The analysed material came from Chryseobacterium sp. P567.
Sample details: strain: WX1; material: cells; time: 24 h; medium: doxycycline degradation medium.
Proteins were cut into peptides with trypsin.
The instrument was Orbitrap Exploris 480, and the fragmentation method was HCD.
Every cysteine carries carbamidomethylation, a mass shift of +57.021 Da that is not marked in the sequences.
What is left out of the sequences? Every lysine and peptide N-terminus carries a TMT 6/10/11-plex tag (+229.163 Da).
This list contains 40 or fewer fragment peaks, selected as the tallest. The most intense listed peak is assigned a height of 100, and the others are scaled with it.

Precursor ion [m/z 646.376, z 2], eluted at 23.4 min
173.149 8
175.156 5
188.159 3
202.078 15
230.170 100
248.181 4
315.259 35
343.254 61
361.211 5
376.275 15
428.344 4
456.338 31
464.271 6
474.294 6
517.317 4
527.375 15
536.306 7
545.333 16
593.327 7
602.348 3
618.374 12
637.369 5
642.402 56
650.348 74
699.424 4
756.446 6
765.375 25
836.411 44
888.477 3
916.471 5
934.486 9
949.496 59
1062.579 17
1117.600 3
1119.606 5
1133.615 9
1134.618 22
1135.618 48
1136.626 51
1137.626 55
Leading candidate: IIADGGCK
Confidence: 0.99
Matched intensity: 64%
Backbone bonds with an ion: 7 of 7
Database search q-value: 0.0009
Peptide ends: one end was not made by the enzyme
Residues whose order the peaks leave open: none
Peak labels: 230.170 = cleaved tag, 315.259 = a1, 343.254 = b1, 376.275 = y1, 428.344 = a2, 456.338 = b2, 527.375 = b3, 536.306 = y2, 593.327 = y3, 637.369 = p-H2O++, 642.402 = b4, 650.348 = y4, 699.424 = b5, 756.446 = b6, 765.375 = y5, 836.411 = y6, 888.477 = a7, 916.471 = b7, 949.496 = y7